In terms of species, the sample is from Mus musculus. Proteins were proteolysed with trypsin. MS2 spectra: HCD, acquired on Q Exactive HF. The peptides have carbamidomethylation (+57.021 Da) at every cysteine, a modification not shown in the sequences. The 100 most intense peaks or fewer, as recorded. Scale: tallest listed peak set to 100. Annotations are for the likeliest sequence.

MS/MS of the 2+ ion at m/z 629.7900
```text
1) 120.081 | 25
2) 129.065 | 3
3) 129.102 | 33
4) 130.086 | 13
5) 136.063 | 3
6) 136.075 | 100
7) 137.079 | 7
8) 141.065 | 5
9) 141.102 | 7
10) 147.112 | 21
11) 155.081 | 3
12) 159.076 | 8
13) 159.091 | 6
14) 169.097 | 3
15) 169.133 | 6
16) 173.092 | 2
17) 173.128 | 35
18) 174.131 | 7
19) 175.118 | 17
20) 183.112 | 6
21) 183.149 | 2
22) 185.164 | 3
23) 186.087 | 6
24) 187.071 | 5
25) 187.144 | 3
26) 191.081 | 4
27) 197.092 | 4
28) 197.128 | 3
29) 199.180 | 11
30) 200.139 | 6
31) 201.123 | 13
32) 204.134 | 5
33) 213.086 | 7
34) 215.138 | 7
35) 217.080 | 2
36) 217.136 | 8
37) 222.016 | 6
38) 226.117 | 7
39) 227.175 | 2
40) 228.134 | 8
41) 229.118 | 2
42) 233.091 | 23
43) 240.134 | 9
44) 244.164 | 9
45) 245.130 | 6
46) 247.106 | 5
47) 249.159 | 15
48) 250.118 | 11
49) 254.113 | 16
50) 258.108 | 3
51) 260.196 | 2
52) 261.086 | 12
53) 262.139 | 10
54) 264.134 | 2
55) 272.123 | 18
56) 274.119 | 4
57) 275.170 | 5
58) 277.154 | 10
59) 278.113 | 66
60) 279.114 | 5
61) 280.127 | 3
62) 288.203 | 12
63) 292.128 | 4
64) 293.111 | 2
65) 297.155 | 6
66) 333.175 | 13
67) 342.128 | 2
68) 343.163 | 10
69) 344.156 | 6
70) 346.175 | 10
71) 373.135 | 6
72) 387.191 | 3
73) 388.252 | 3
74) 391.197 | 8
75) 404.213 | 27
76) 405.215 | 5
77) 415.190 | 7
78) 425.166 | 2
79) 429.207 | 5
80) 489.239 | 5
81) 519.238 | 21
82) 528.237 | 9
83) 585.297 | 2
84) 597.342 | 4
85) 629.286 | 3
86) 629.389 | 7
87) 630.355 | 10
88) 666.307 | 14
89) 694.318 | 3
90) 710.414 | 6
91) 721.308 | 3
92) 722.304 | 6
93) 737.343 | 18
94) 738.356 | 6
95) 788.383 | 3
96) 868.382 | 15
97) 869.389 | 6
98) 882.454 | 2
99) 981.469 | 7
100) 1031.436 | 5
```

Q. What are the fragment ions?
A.
147.112 → y1
262.139 → y2
333.175 → y3
404.213 → y4
519.238 → y5
666.307 → y6
737.343 → y7
868.382 → y8
981.469 → y9
278.113 → b2
391.197 → b3
129.102 → y1-H2O
130.086 → y1-NH3
261.086 → b2-NH3
250.118 → a2
159.076 → internal-N(deam)A-CO
187.071 → internal-N(deam)A
200.139 → internal-NI-CO
217.136 → internal-IM-CO
228.134 → internal-NI
245.130 → internal-IM
258.108 → internal-N(deam)AA
373.135 → internal-N(deam)AAD
120.081 → F immonium
136.075 → Y immonium
137.079 → Y immonium M+1
279.114 → b2 M+1
405.215 → y4 M+1
869.389 → y8 M+1

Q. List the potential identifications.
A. YNIMAFN(deam)AADK
Confidence: high, 99%

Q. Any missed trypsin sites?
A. None present.

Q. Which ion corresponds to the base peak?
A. The signal at m/z 136.075 is annotated Y immonium: the immonium ion of tyrosine.

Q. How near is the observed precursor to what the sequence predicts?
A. Theoretical m/z 629.7923; mass error -3.6 ppm.